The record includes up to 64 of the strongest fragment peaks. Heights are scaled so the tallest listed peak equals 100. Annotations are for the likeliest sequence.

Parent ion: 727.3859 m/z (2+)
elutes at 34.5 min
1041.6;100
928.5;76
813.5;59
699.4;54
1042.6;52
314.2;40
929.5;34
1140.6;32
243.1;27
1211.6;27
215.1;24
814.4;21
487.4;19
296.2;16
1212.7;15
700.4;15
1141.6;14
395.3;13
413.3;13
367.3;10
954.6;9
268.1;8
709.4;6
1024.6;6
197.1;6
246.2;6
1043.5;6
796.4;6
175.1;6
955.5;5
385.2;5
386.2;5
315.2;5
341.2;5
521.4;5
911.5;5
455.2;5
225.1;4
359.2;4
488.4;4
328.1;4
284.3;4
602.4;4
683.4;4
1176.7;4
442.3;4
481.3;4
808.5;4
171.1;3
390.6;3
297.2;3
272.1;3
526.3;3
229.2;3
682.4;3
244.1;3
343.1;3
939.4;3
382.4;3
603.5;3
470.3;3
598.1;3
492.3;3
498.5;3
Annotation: y1 at 175.1, a2 at 215.1, b2-H2O at 225.1, y2-NH3 at 229.2, b2 at 243.1, y2 at 246.2, b3-H2O at 296.2, b3 at 314.2, y3 at 359.2, a4 at 385.2, b4-H2O at 395.3, b4 at 413.3, y4-NH3 at 470.3, y4 at 487.4, y4 M+1 at 488.4, a5 at 498.5, y9++ at 521.4, b5 at 526.3, y5 at 602.4, y6-NH3 at 682.4, y6 at 699.4, y6 M+1 at 700.4, y7-NH3 at 796.4, y7 at 813.5, y7 M+1 at 814.4, y8-NH3 at 911.5, y8 at 928.5, y8 M+1 at 929.5, y9-NH3 at 1024.6, y9 at 1041.6, y9 M+1 at 1042.6, y10 at 1140.6, y10 M+1 at 1141.6, y11 at 1211.6, y11 M+1 at 1212.7
Match: ELAVLDNPDQLAR
Conf.: secure, 99%
Modifications: none | Calculated monoisotopic mass: 1452.7573 Da | Precursor mass error: -0.0 ppm | Cleavages seen: 11 of 12 | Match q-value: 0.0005 | Residues whose order the peaks leave open: E1-L2

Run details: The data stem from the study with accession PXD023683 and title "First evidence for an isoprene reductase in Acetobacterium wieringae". Enzymatic digestion was performed using trypsin. Fragmentation was carried out by HCD, with Orbitrap Fusion Lumos as the instrument. The fragment scans are low resolution (about ±0.5 m/z).